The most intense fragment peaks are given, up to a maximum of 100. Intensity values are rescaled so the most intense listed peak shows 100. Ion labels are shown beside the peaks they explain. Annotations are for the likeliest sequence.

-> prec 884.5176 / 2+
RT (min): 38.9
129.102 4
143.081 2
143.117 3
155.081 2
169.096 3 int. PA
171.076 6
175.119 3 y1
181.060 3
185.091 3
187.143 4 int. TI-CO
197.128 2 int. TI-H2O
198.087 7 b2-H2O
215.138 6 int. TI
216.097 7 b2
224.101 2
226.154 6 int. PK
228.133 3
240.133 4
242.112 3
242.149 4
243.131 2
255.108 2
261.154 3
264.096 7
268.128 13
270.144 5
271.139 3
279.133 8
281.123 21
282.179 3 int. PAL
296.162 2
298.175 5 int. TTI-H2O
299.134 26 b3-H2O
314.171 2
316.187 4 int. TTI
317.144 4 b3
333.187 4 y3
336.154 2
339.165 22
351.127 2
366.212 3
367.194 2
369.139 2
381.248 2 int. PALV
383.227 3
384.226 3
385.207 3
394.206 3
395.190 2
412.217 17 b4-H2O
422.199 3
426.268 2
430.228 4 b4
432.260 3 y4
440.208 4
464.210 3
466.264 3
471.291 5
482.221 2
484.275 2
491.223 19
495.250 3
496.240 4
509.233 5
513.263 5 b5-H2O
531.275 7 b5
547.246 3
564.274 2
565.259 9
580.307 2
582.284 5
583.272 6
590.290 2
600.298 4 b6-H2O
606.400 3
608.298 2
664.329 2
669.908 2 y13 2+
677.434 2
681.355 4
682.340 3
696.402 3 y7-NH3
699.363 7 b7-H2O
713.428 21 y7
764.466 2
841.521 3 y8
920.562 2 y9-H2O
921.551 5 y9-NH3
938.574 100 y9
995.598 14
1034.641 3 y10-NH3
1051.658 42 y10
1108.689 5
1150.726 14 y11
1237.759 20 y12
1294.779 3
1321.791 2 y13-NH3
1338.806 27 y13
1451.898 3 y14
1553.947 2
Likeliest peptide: (+57.02)-GTTITSVLPKPALVASR
Confidence: 0.70
Other candidates: none

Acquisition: Protease for the digest: trypsin. Fragmentation used: HCD.